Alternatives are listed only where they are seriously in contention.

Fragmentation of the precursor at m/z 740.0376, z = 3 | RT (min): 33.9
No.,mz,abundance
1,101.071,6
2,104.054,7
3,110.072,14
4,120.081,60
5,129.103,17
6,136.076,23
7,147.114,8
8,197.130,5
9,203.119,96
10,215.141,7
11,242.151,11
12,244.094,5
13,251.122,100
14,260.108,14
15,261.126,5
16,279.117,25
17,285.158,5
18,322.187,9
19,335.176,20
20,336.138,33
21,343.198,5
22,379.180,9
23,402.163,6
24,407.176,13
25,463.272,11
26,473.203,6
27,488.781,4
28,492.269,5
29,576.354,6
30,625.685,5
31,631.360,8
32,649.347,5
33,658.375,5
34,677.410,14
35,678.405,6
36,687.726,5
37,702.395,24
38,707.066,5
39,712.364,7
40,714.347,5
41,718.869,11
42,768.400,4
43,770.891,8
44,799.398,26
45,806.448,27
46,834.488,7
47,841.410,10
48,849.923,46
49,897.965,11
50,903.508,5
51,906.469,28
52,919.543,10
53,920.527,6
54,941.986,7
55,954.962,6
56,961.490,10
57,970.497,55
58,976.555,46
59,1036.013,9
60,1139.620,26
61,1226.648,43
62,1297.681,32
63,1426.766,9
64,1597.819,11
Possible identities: {"FMGALTGNEASYGIETLKGMK": "confident, 99%"}
PTMs: none | Theoretical neutral mass: 2217.0810 Da | Precursor mass error: +4.5 ppm | Matched intensity: 75% | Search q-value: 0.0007 | Precursor neutral mass: 2217.091 Da | Peptide ends: one end was not made by the enzyme
Ions assigned: y1 = 147.114, y3 = 335.176, y4 = 463.272, y5 = 576.354, y6 = 677.410, y7 = 806.448, y8 = 919.543, y9 = 976.555, y9(2+) = 488.781, y10 = 1139.620, y11 = 1226.648, y12 = 1297.681, y12(2+) = 649.347, y14(2+) = 770.891, y15(2+) = 799.398, y16(2+) = 849.923, y17(2+) = 906.469, y18(2+) = 941.986, y19(2+) = 970.497, y20(2+) = 1036.013, b2 = 279.117, b3 = 336.138, b4 = 407.176, y1-H2O = 129.103, y2-NH3 = 261.126, y16-NH3(2+) = 841.410, y17-NH3(2+) = 897.965, y19-H2O(2+) = 961.490, a2 = 251.122, a4 = 379.180, int. LT-H2O = 197.130, int. LT = 215.141, int. GAL = 242.151, int. NE = 244.094, int. MGA = 260.108, int. GALT = 343.198, int. TGNE = 402.163, Imm-M = 104.054, Imm-F = 120.081, Imm-Y = 136.076

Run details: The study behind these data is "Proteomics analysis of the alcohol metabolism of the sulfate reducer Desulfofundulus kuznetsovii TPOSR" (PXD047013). The sample was obtained from Desulfofundulus sp. TPOSR. Experimental condition: strain: TPOSR (DSM 110707); genome: GCF_011393055.1; material: cells; treatment: lactate (20 mM) as electron donor; time: mid-exponential phase. Proteolysis was carried out with trypsin. Instrument: Orbitrap Exploris 480 (fragmentation by HCD).